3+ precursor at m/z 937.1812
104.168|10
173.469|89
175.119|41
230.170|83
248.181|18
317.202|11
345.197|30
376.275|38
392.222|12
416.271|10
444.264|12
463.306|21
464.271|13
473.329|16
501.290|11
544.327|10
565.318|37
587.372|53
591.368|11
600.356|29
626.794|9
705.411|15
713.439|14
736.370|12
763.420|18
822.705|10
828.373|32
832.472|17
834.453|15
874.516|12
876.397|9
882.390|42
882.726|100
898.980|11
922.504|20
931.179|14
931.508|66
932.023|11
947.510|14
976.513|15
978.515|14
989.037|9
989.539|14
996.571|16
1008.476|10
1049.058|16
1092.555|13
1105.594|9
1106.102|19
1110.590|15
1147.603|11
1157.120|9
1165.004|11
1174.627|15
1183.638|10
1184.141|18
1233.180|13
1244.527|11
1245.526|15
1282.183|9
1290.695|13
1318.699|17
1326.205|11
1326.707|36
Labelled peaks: 376.275 [y1+ +K[TMT6plex]], 463.306 [y2+ +S], 591.368 [y3+ +Q], 705.411 [y4+ +N], 947.510 [y6+ +NQ], 898.980 [y14++], 1049.058 [y17++ +GSR], 1105.594 [y18++ +I], 1183.638 [y20++ +GV], 1233.180 [y21++ +V], 345.197 [b1+ +[TMT6plex]-D], 444.264 [b2+ +V], 501.290 [b3+ +G], 600.356 [b4+ +V], 713.439 [b5+ +I], 832.472 [b14++], 932.023 [b16++ +AQ], 989.037 [b17++ +N], 1174.627 [y20-H2O++], 996.571 [b8-NH3+], 317.202 [a1+], 416.271 [a2+], 931.179 [parent-H2O+++], 931.508 [parent-NH3+++], 230.170 [tag ion], 989.539 [b17++ isotope], 1106.102 [y18++ isotope], 1184.141 [y20++ isotope]
Peptide: [TMT6plex]-DVGVIGSRPPVQTQAQNQNQSK[TMT6plex]
ID confidence: high, 99%
Mods: a TMT 6/10/11-plex tag on the N-terminus and a TMT 6/10/11-plex tag on K22
Molecular formula: C113[13C]8H203N35[15N]2O39
Explained intensity: 41%
Backbone bonds with an ion: 13 of 21
Protein match: Fibronectin type 3 domain-containing protein (CTHT_0060730, G0SF42)
Observed mass: 2808.522 Da
Residues the ladder does not order: G6-R8, P9-Q14, A15-Q16

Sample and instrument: Taxonomy: Thermochaetoides thermophila. Recorded for this sample: strain: CGMCC 3.17990; material: mycelium; medium: CCM medium; time: 3 days growth; temperature: 30, 50 and 55 °C mixed in one TMT set; fraction: 3. The protease here was trypsin. Precursors were fragmented using HCD; instrument: Q Exactive Plus.